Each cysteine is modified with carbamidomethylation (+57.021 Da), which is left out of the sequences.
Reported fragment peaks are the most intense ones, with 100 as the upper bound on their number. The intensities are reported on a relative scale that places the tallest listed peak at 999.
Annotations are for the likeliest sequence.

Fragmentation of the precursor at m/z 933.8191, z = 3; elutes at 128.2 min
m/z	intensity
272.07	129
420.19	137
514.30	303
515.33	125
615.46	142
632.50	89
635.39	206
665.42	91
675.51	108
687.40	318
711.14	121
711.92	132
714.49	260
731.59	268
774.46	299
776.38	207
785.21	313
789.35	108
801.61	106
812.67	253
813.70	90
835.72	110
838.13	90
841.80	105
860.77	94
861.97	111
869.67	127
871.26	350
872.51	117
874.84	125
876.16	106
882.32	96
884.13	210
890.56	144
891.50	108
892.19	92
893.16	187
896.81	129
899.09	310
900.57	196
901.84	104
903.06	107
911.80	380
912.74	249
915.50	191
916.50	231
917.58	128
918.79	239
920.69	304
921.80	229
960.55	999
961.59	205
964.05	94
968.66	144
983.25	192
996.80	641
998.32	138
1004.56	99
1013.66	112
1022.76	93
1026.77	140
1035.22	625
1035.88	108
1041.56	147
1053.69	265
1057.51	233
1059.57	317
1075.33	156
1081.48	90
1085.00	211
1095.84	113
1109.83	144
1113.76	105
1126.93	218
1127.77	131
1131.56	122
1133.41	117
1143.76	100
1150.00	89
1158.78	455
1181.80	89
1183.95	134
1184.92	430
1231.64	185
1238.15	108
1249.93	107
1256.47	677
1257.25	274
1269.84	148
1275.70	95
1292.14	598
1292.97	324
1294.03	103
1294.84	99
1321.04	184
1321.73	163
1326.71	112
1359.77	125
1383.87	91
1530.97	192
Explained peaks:
635.39  y12++
687.40  y6
774.46  y7
785.21  y15++
871.26  b17++
911.80  b18-H2O++
920.69  b18++
960.55  y9
961.59  y9 13C
1013.66  b20++
1035.22  y20++
1041.56  y10-H2O
1059.57  y10
1231.64  b12
1256.47  b25++
1269.84  y12
1359.77  b13
1383.87  y13
Top candidate: VVANTFVWTGGVQGNPLVGESGLEVNR, 99%
Calculated monoisotopic mass: 2798.4351 Da
Matched intensity: 30%
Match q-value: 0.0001
Protein's organism: Bacillus subtilis
Order not shown by the fragments: V1-V7, W8-V12, P16-L17, G19-E20, G22-V25, N26-R27

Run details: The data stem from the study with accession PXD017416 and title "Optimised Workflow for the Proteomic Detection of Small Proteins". The analysed material came from Bacillus subtilis subsp. subtilis str. 168. The sample: strain: 168 trp+; material: cells; extract: trypsin digest; method: LTQ Orbitrap Elite, CID. Protein digestion was performed with trypsin. Spectra were acquired by CID fragmentation. Fragments were measured at unit resolution, so match them within 0.5 m/z.